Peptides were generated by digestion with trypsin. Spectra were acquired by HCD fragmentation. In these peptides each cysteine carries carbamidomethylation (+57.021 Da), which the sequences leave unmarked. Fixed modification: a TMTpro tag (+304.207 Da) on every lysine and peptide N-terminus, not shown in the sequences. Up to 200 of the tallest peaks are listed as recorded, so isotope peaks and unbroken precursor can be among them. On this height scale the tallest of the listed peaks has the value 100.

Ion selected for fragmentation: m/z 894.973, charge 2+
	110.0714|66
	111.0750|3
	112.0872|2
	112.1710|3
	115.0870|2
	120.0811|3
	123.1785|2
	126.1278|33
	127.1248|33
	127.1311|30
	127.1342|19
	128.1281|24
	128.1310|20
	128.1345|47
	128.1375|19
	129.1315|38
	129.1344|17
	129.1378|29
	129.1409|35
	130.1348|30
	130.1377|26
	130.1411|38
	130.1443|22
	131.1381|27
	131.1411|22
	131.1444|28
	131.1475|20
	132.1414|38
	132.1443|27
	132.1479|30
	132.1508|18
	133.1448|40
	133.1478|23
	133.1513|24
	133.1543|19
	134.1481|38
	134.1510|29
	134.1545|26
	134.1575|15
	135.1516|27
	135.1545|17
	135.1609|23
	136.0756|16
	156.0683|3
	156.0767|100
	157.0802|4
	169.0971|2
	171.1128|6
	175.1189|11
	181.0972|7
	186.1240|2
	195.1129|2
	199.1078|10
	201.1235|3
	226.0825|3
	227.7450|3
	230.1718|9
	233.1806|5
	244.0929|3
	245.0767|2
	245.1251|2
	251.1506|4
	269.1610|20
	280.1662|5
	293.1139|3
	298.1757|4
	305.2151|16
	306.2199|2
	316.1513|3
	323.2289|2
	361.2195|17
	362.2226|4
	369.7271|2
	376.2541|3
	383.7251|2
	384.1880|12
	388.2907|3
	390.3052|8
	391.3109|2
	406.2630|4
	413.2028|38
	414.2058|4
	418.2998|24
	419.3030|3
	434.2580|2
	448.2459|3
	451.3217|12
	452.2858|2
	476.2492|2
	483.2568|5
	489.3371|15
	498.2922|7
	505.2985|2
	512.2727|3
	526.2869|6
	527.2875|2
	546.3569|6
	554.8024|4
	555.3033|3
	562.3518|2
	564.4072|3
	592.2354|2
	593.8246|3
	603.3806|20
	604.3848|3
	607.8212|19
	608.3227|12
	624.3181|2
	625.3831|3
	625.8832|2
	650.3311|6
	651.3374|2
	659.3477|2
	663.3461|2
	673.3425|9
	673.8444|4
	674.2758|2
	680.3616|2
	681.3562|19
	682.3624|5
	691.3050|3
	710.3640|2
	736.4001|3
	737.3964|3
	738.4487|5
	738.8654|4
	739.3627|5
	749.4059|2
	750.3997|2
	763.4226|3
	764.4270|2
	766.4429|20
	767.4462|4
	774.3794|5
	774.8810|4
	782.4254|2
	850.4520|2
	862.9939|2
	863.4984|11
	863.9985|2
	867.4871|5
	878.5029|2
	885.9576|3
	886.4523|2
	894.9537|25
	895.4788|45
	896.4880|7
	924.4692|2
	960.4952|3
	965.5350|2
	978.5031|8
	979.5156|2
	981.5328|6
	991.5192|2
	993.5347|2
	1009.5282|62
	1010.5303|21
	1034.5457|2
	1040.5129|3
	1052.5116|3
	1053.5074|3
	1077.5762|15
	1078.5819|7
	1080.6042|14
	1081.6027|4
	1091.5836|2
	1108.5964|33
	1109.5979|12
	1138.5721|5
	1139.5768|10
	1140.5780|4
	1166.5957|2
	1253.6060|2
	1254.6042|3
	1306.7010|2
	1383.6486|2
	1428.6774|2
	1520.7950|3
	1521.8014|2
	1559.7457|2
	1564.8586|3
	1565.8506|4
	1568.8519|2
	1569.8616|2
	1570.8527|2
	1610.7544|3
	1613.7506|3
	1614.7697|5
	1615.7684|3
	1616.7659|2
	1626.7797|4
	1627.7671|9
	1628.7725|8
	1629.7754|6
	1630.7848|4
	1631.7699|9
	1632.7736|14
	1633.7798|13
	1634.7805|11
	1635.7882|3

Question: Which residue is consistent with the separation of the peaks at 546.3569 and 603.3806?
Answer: Peak-to-peak difference 57.0237; matches glycine (G), residue mass 57.0215.

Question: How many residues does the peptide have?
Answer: It contains 14 residues.

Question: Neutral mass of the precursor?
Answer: Neutral mass: 1787.931 Da; formula: (m/z − 1.00728) × 2.

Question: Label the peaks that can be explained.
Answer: 156.08 (y1), 269.16 (y2), 384.19 (y3), 483.26 (y4), 681.36 (y6), 418.30 (b1), 489.34 (b2), 546.36 (b3), 603.38 (b4), 766.44 (b5), 1009.53 (b7), 1108.60 (b8), 1306.70 (b10), 1520.80 (b12), 251.15 (y2-H2O), 663.35 (y6-H2O), 991.52 (b7-H2O), 390.31 (a1), 738.45 (a5), 981.53 (a7), 1080.60 (a8), 171.11 (internal PT-CO), 181.10 (internal PT-H2O), 199.11 (internal PT), 201.12 (internal TV), 226.08 (internal EN-H2O), 244.09 (internal EN), 280.17 (internal VPT-H2O), 293.11 (internal YE), 298.18 (internal VPT), 316.15 (internal TVD), 413.20 (internal PTVD), 526.29 (internal PTVDI), 110.07 (immonium H), 136.08 (immonium Y), 305.22 (intact tag), 126.13 (tag reporter), 127.12 (tag reporter), 127.13 (tag reporter), 127.13 (tag reporter), 128.13 (tag reporter), 128.13 (tag reporter), 128.13 (tag reporter), 128.14 (tag reporter), 129.13 (tag reporter), 129.13 (tag reporter), 129.14 (tag reporter), 129.14 (tag reporter), 130.13 (tag reporter), 130.14 (tag reporter), 130.14 (tag reporter), 130.14 (tag reporter), 131.14 (tag reporter), 131.14 (tag reporter), 131.14 (tag reporter), 131.15 (tag reporter), 132.14 (tag reporter), 132.14 (tag reporter), 132.15 (tag reporter), 132.15 (tag reporter), 133.14 (tag reporter), 133.15 (tag reporter), 133.15 (tag reporter), 133.15 (tag reporter), 134.15 (tag reporter), 134.15 (tag reporter), 134.15 (tag reporter), 134.16 (tag reporter), 135.15 (tag reporter), 135.15 (tag reporter), 135.16 (tag reporter), 111.08 (immonium H isotope), 157.08 (y1 isotope), 306.22 (intact tag isotope), 391.31 (a1 isotope), 414.21 (internal PTVD isotope), 419.30 (b1 isotope), 527.29 (internal PTVDI isotope), 604.38 (b4 isotope), 682.36 (y6 isotope), 767.45 (b5 isotope), 1010.53 (b7 isotope), 1081.60 (a8 isotope), 1109.60 (b8 isotope), 1521.80 (b12 isotope)

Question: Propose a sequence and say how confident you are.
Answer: LAGGYENVPTVDIH
Est. probability: 0.99

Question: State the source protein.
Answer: Multifunctional procollagen lysine hydroxylase and glycosyltransferase LH3 (PLOD3, O60568), residues 600 to 613.

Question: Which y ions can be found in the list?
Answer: y1, y2, y3, y4 and y6.